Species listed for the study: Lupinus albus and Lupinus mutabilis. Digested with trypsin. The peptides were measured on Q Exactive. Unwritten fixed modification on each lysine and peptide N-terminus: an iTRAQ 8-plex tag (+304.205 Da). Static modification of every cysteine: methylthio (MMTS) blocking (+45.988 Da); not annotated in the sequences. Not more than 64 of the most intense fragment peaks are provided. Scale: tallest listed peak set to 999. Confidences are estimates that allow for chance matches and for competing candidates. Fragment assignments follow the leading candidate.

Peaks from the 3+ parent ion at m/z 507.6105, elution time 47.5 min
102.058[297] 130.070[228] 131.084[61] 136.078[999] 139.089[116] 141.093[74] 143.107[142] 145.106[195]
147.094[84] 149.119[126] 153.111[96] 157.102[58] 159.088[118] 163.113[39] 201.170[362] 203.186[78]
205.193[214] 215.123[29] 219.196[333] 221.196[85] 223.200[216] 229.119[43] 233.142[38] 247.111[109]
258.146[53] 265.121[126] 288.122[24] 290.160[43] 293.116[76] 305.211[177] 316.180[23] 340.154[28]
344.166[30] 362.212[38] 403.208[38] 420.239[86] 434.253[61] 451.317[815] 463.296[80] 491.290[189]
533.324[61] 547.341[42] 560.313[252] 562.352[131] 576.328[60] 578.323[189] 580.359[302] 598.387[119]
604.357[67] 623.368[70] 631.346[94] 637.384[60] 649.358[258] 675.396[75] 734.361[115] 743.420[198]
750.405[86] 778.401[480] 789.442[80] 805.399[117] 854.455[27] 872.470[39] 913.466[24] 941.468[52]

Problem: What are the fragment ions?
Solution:
451.317: y1 +K
580.359: y2 +E
743.420: y3 +Y
872.470: y4 +E
491.290: b1 +W
578.323: b2 +S
649.358: b3 +A
778.401: b4 +E
941.468: b5 +Y
562.352: y2-H2O
854.455: y4-H2O
560.313: b2-H2O
631.346: b3-H2O
463.296: a1
750.405: a4
913.466: a5
305.211: cleaved tag

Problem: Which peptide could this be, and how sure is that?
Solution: {"WSAEYEK": 0.99}

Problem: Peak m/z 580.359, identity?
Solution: At m/z 580.359 the ion is y2, which denotes the last 2 residues (EK), charge 1+.

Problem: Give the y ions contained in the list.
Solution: y1, y2, y3 and y4.

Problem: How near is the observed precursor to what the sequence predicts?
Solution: m/z (calc) = 507.6117; error = -2.3 ppm.

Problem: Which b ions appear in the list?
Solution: b1, b2, b3, b4 and b5.